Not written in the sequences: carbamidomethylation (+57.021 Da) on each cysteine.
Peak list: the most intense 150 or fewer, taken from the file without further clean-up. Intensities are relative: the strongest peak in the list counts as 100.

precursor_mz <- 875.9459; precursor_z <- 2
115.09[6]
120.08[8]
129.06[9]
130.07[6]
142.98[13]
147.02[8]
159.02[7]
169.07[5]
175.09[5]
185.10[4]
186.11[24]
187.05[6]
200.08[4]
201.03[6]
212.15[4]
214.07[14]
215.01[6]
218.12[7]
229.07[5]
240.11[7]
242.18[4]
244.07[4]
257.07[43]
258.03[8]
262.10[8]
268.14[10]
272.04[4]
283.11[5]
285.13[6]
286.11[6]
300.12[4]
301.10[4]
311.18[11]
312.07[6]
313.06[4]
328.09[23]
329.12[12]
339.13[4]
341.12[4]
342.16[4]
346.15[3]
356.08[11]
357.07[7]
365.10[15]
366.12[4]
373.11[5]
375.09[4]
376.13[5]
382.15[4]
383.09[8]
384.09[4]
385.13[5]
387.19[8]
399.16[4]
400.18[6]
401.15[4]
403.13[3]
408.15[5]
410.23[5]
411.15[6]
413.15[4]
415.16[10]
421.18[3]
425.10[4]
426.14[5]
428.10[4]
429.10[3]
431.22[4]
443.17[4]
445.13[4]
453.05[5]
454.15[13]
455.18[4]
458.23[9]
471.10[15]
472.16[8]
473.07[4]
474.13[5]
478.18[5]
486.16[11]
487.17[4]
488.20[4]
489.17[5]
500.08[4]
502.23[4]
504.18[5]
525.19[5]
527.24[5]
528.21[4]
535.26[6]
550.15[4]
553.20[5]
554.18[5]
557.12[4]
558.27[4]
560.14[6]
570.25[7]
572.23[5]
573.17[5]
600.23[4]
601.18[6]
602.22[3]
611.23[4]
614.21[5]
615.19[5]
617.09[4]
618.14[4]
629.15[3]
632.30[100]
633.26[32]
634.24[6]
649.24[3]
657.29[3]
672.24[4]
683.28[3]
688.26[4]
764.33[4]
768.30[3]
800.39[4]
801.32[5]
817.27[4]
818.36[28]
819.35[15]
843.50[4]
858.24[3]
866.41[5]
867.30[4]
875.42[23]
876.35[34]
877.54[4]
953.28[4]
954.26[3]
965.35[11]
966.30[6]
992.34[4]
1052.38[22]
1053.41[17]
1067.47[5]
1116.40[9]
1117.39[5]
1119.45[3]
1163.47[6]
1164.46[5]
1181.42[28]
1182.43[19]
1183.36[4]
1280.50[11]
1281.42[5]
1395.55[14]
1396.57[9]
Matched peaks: y1 +K at 147.02 | y2 +A at 218.12 | y3 +F at 365.10 | y4 +L at 478.18 | y5 +G at 535.26 | y6 +P at 632.30 | y7 +W at 818.36 | y8 +F at 965.35 | y9 +S at 1052.38 | y10 +E at 1181.42 | y11 +V at 1280.50 | y12 +D at 1395.55 | b2 +AA at 142.98 | b3 +N at 257.07 | b4 +V at 356.08 | b5 +D at 471.10 | b6 +V at 570.25 | b10 at 1119.45 | y1-H2O at 129.06 | y2-NH3 at 201.03 | y6-H2O at 614.21 | y6-NH3 at 615.19 | y7-NH3 at 801.32 | y10-H2O at 1163.47 | b4-NH3 at 339.13 | b5-H2O at 453.05 | b5-NH3 at 454.15 | b6-NH3 at 553.20 | b8-H2O at 768.30 | a3 at 229.07 | a4 at 328.09 | a5 at 443.17 | imm(W) at 159.02 | y3 13C at 366.12 | b5-NH3 13C at 455.18 | y6 13C at 633.26 | y7 13C at 819.35 | y8 13C at 966.30 | y9 13C at 1053.41 | y10 13C at 1182.43 | y11 13C at 1281.42 | y12 13C at 1396.57
Putative peptide: AANVDVESFWPGLFAK, probability 99%
Formula: C83H119N19O23
Calculated mass: 1749.8726 Da
Error: +2.6 ppm
Bond coverage: 14 of 15
From protein: Large ribosomal subunit protein P1 (A0A913Y023)
Location: 34-49
Species: Exaiptasia diaphana
Observed mass: 1749.877 Da
Stretches of unproven order: none

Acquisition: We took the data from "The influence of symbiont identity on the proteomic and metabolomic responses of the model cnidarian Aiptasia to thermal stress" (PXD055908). The biological material was derived from Exaiptasia diaphana. Sample details: material: host tissue fraction (symbionts removed). The protease here was trypsin. Recorded with HCD fragmentation (instrument: Orbitrap Fusion Lumos). Fragment masses are of low resolution, good to about 0.5 m/z.